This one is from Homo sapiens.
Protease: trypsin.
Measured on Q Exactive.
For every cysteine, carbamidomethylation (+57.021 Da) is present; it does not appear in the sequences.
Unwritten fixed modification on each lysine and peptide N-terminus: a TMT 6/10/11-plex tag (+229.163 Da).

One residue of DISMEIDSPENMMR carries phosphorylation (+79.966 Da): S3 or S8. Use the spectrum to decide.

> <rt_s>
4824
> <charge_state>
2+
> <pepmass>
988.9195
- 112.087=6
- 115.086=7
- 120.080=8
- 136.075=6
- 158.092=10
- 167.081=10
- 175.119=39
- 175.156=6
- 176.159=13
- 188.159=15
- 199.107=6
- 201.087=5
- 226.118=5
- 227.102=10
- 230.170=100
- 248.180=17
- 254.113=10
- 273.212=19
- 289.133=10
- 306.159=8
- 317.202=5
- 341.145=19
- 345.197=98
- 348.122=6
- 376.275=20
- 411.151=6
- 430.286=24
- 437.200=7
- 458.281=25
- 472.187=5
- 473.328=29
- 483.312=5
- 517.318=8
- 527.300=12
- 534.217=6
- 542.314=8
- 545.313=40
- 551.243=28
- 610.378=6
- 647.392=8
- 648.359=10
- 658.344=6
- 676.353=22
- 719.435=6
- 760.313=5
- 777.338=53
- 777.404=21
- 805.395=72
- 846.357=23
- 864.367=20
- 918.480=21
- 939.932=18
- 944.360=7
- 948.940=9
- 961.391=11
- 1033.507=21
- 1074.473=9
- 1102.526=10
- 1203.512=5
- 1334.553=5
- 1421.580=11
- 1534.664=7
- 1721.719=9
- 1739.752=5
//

With the modification on S8 there is a fit to b3 at 545.313, b4 at 676.353 and b5 at 805.395; with it on S3 there is not. The modified site is S8, giving DISMEIDS[+79.9663]PENMMR.

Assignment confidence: 99%
Marked peaks: 112.087 is imm(R-NH3) | 158.092 is y1-NH3 | 175.119 is y1 | 199.107 is internal PE-CO | 227.102 is internal PE | 230.170 is whole tag | 289.133 is y2-NH3 | 306.159 is y2 | 317.202 is a1 | 341.145 is internal PEN | 345.197 is b1 | 348.122 is internal SME | 430.286 is a2 | 437.200 is y3 | 458.281 is b2 | 472.187 is internal PENM | 517.318 is a3 | 527.300 is b3-H2O | 534.217 is y4-NH3 | 545.313 is b3 | 551.243 is y4 | 648.359 is a4 | 658.344 is b4-H2O | 676.353 is b4 | 760.313 is y6-NH3 | 777.338 is y6 | 777.404 is a5 | 805.395 is b5 | 846.357 is y7-H3PO4 | 918.480 is b6 | 939.932 is prec-H3PO4 2+ | 961.391 is y8-H3PO4 | 1033.507 is b7 | 1074.473 is y9-H3PO4 | 1102.526 is b8-H3PO4 | 1203.512 is y10-H3PO4 | 1334.553 is y11-H3PO4 | 1421.580 is y12-H3PO4 | 1534.664 is y13-H3PO4